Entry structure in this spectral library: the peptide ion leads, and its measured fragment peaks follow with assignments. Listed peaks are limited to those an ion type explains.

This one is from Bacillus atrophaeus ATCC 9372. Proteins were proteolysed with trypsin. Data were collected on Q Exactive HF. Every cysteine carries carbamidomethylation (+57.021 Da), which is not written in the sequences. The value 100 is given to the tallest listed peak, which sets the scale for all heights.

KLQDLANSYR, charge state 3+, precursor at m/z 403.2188
84.081 28 Imm-K-17
86.097 100 Imm-L/I
87.056 7 Imm-N
136.076 11 Imm-Y
158.092 7 y1-17
175.119 26 y1
338.183 6 y2
357.175 8 int LQD
370.246 6 b3
425.213 13 y3
467.266 3 b4-18
485.271 31 b4
522.227 17 y4-17
539.257 32 y4
581.332 3 b5-17
593.262 12 y5-17
598.359 12 b5
610.291 9 y5
705.374 3 y6-18
Conf.: near certain

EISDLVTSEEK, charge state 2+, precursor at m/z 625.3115
102.055 13 a1
129.102 28 y1-18
130.086 7 y1-17
147.113 15 y1
201.123 8 int IS
203.065 7 int SD
215.138 100 a2
225.122 14 b2-18
243.131 13 b2
258.141 7 y2-18
276.154 14 y2
312.152 8 b3-18
316.149 9 int ISD
415.213 7 int SDLV
427.182 35 b4-18
492.225 17 y4
540.265 11 b5-18
593.276 67 y5
692.347 54 y6
805.424 19 y7
920.447 13 y8
1007.482 64 y9
Conf.: near certain

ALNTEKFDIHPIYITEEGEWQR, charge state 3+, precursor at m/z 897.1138
211.145 24 int PI
251.150 17 int IH
374.205 29 int PIY
513.244 15 int FDIH
585.296 36 b10^2
633.820 22 b11^2
675.316 28 y5
690.368 23 b12^2
771.895 15 b13^2
804.357 22 y6
829.398 12 y13^2
919.443 41 b8
933.407 24 y7
1032.530 20 b9
1033.543 20 b9+i
1034.441 70 y8
1141.586 17 a10
1147.523 43 y9
1169.596 72 b10
1253.083 15 y20^2
1310.600 93 y10
1520.731 100 y12
Conf.: near certain

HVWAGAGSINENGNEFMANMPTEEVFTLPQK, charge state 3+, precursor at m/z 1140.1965
237.135 16 b2
258.143 4 y2-17
317.127 7 int MAN
372.223 91 y3
405.200 6 b3-18
423.212 9 b3
457.190 11 int PTEE
485.308 17 y4
494.248 14 b4
551.272 5 b5
556.258 11 int PTEEV
586.355 15 y5
622.311 13 b6
636.337 8 y11-17^2
644.843 10 y11^2
679.329 8 b7
703.329 5 int PTEEVF
710.362 4 y12^2
733.424 17 y6
748.354 4 b8-18
759.834 5 b15-18^2
760.335 13 b15-17^2
766.363 10 b8
768.844 20 b15^2
832.485 9 y7
833.860 6 b16-17^2
834.356 8 b16-17^2+i
861.437 17 b9-18
879.450 14 b9
961.525 6 y8
993.492 13 b10
1057.442 5 b20-17^2
1065.951 8 b20^2
1090.573 5 y9
1122.526 14 b11
1191.603 6 y10
1236.578 12 b12
1270.652 6 y11-18
1288.676 100 y11
1293.581 8 b13
1407.626 5 b14
1419.715 16 y12
1519.677 9 b15-17
1533.755 18 y13
1536.689 15 b15
1604.807 15 y14
1683.743 11 b16
1718.791 4 y15-17
1735.810 8 y15
1736.821 10 y15+i
1814.774 8 b17
1885.830 5 b18
1999.859 4 b19
2113.891 4 b20-17
2130.886 8 b20
Conf.: near certain